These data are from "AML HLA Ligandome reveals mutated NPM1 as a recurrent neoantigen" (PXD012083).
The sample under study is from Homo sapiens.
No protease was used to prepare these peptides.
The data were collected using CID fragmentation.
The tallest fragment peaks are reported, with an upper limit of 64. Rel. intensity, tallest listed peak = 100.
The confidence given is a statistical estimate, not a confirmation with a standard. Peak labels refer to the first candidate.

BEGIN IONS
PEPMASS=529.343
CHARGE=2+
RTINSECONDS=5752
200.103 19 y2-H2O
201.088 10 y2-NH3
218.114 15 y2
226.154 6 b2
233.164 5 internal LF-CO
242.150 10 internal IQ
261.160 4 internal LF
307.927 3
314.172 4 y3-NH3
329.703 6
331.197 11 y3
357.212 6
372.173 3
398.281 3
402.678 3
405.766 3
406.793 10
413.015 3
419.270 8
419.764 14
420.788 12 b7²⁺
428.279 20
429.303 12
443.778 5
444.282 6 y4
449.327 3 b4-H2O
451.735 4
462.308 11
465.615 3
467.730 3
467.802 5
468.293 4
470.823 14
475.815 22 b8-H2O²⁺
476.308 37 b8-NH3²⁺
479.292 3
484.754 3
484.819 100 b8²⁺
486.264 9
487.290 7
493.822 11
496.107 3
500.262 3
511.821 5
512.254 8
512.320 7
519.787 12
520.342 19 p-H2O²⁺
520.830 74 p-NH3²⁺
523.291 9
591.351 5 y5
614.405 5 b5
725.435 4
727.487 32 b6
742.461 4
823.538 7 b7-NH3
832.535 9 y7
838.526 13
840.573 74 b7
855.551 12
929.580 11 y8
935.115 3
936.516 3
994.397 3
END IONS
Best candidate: KPKLFIIQA, 50%; alternatively KPKIFIIQA, 50%
Mass alone cannot separate the I and L versions.